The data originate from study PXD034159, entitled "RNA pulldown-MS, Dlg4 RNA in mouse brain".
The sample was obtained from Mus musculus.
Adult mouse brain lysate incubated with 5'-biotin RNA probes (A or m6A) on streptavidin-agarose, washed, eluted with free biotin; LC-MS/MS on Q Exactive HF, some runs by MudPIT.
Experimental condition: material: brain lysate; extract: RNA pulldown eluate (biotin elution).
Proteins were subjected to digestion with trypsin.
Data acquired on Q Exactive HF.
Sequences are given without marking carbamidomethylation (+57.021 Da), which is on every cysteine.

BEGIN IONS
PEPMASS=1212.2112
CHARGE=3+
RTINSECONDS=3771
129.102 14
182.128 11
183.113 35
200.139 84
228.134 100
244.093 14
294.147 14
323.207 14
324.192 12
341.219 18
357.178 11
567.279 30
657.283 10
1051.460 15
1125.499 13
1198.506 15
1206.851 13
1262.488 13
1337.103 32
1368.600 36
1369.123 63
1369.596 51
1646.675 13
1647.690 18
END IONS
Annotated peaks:
* 294.147 = y2+
* 657.283 = y5+
* 1262.488 = y10+
* 1646.675 = y14+
* 1051.460 = y18++
* 1368.600 = y23++
* 1647.690 = y28++
* 228.134 = b2+
* 341.219 = b3+
* 1125.499 = b10+
* 129.102 = y1-H2O+
* 323.207 = b3-H2O+
* 324.192 = b3-NH3+
* 567.279 = b5-NH3+
* 1369.596 = b12-NH3+
* 200.139 = a2+
* 244.093 = int. NE
Interpretation: QVINEGEEPENFFWVGIGAQKPYDDDAEYM[Oxidation]K (confidence 0.90)
Molecular formula: C163H232N38O55S
Theoretical neutral mass: 3633.6246 Da
Precursor mass error: -3.5 ppm
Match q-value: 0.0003
Precursor neutral mass: 3633.612 Da
Residues whose order the peaks leave open: Q1-V2, N4-E8, P9-E10, N11-F13, W14-I17, G18-K21, P22-D26, A27-Y29, M30-K31